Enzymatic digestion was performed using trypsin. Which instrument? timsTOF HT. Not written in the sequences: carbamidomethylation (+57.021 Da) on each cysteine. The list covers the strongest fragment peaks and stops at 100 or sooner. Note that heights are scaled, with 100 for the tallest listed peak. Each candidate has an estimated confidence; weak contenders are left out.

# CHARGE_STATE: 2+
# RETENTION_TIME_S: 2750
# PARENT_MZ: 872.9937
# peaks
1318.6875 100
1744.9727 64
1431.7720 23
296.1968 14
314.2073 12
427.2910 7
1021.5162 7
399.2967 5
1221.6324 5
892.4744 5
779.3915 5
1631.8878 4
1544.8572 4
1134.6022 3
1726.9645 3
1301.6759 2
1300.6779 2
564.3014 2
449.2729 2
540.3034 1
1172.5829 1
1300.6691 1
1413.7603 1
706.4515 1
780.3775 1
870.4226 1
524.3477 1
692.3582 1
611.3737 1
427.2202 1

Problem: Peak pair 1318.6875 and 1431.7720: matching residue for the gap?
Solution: Gap of 113.0845 observed, consistent with residue mass 113.0841 for leucine or isoleucine (L/I).

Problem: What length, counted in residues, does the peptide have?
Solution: It has 16 residues.

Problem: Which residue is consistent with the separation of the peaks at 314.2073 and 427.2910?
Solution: Difference 113.0837, in line with leucine or isoleucine (L/I) (residue mass 113.0841).

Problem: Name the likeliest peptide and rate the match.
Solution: ISILPSLQ[Deamidated]LSQDSSKK (confident)

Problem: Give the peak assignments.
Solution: b(3)-H2O (296.1968), b(3) (314.2073), a(4) (399.2967), int(PSLQ[Deamidated]) (427.2202), b(4) (427.2910), y(4) (449.2729), b(5) (524.3477), int(PSLQ[Deamidated]L) (540.3034), y(5) (564.3014), b(6) (611.3737), y(6) (692.3582), b(7)-H2O (706.4515), y(7) (779.3915), y(8) (892.4744), y(9) (1021.5162), y(10) (1134.6022), y(11) (1221.6324), y(12)-H2O (1300.6779), y(12)-H2O 13C (1301.6759), y(12) (1318.6875), y(13)-H2O (1413.7603), y(13) (1431.7720), y(14) (1544.8572), y(15) (1631.8878), precursor (1744.9727)